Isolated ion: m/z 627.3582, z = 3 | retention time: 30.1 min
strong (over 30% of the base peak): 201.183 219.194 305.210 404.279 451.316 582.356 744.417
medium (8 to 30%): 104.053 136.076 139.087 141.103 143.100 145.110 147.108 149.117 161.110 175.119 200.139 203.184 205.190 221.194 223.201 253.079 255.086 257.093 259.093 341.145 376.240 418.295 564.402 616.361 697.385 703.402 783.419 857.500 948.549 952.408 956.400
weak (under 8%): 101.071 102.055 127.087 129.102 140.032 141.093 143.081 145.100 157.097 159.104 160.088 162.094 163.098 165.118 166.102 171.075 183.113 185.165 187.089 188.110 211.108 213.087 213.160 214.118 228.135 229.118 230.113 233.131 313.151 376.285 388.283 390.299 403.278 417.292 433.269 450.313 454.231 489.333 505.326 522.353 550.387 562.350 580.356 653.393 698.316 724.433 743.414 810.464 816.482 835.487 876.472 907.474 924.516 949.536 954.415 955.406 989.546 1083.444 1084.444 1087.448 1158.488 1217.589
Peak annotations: {"451.316": "y1 +K[iTRAQ8plex]", "582.356": "y2 +M", "697.385": "y3 +D", "810.464": "y4 +L", "924.516": "y5 +N", "404.279": "b1 +[iTRAQ8plex]-V", "616.361": "b3 +PD", "744.417": "b4 +Q", "857.500": "b5 +L", "907.474": "y5-17", "376.285": "a1", "341.145": "internal PDQ", "454.231": "internal PDQL", "101.071": "Imm-Q", "104.053": "Imm-M", "305.210": "intact tag"}
Rank 1: [iTRAQ8plex]-VPDQLVNLDMK[iTRAQ8plex]
Estimated probability: 90%
Runners-up: none found
Modified residues: an iTRAQ 8-plex tag on the N-terminus and an iTRAQ 8-plex tag on K11
Calculated mass: 1879.0698 Da
Precursor mass error: -9.1 ppm
Matched intensity: 36%
Backbone bonds with an ion: 9 of 10
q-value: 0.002
Protein's organism: Acanthochromis polyacanthus
Stretches of unproven order: P2-D3

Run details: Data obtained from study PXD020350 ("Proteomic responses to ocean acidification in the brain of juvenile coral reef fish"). Taxonomy: Acanthochromis polyacanthus. Experimental condition: material: whole brain; time: juvenile, 5 weeks old; extract: protein, tryptic peptides, SCX fractionated; mixed channels: control and elevated CO2 (short-term, long-term, inter-generational) for sensitive and tolerant parental phenotypes. Proteins were digested with trypsin. Mass spectrometer used: Q Exactive HF.